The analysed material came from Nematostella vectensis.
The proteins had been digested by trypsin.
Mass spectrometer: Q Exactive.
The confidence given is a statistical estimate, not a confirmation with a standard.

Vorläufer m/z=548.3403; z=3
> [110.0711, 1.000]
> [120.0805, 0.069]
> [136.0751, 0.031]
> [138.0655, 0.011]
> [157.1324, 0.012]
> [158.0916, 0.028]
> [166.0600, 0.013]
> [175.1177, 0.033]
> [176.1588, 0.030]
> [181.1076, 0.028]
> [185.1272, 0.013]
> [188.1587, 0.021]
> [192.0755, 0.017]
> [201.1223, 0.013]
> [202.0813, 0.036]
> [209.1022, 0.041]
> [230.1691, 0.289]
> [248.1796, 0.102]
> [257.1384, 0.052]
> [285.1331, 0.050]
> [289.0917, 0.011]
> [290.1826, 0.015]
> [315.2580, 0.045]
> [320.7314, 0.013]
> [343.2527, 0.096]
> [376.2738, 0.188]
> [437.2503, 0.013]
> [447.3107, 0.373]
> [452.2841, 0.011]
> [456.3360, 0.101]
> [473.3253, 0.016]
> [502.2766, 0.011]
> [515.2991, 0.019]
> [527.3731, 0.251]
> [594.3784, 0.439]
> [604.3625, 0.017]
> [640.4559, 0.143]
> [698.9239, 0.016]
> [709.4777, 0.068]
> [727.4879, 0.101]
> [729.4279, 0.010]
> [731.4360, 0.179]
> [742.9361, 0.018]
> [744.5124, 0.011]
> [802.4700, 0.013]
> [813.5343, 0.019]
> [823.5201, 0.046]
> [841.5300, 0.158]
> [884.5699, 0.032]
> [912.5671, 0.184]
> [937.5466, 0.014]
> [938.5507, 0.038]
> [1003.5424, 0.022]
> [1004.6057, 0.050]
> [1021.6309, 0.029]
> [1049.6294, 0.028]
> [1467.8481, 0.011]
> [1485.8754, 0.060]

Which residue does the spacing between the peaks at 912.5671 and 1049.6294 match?
The spacing comes out at 137.0623. That corresponds to histidine (H), residue mass 137.0589.

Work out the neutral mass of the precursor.
Evaluating 3 × (m/z − 1.00728) gives 1641.999 Da.

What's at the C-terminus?
The residue is lysine (K).

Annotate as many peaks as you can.
110.0711 (immonium H), 120.0805 (immonium F), 157.1324 (internal LA-CO), 181.1076 (internal AH-CO), 185.1272 (internal LA), 201.1223 (internal IS), 202.0813 (internal SN), 209.1022 (internal AH), 230.1691 (tag ion), 257.1384 (internal HF-CO), 285.1331 (internal HF), 315.2580 (a1), 343.2527 (b1), 376.2738 (y1), 447.3107 (y2), 456.3360 (b2), 502.2766 (y7++), 527.3731 (b3), 594.3784 (y3), 640.4559 (b4), 709.4777 (b5-H2O), 727.4879 (b5), 731.4360 (y4), 802.4700 (y5), 813.5343 (a6), 823.5201 (b6-H2O), 841.5300 (b6), 884.5699 (a7), 912.5671 (b7), 1003.5424 (y7), 1021.6309 (a8), 1049.6294 (b8)

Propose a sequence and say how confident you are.
[+229.1629]-LLAISNAHFAK[+229.1629]
Conf.: very high

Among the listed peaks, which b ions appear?
b1, b2, b3, b4, b5, b6, b7 and b8.

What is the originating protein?
Ankyrin repeat domain-containing protein (NEMVEDRAFT_v1g84132, A7RK93), residues 231 to 241 (other genes whose proteins hold it: 1).